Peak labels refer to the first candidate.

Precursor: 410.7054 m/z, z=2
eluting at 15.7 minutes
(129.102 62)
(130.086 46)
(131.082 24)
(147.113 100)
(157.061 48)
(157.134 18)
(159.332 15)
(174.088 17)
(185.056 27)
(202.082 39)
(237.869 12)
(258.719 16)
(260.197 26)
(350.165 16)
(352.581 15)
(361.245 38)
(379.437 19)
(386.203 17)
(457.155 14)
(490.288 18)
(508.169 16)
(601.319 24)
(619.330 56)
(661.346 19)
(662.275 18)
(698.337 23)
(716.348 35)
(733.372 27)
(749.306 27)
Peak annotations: 129.10 -> y1-H2O, 130.09 -> y1-NH3, 147.11 -> y1, 174.09 -> a2, 185.06 -> b2-NH3, 202.08 -> b2, 260.20 -> y2, 361.25 -> y3, 490.29 -> y4, 601.32 -> y5-H2O, 619.33 -> y5, 716.35 -> y6-NH3, 733.37 -> y6
Best match: SNEETLK, firm
Mods: none
Calculated monoisotopic mass: 819.3974 Da
Mass error: -1.4 ppm
Bond coverage: 6 of 6
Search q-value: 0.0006
Order not fixed by the main ion series: none

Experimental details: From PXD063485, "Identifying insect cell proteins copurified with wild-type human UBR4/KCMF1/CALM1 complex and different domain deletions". This one is from Trichoplusia ni. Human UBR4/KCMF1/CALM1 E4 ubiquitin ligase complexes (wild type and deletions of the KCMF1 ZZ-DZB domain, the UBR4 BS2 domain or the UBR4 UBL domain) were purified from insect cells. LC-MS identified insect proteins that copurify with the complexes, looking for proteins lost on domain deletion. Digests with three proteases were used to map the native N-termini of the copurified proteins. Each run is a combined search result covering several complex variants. Conditions of this sample: strain: High Five cells; material: purified recombinant human UBR4/KCMF1/CALM1 complex with copurified insect proteins; extract: HisTrap affinity and size-exclusion purification. The sample was digested using trypsin. Spectra from Orbitrap Exploris 480, fragmentation method HCD.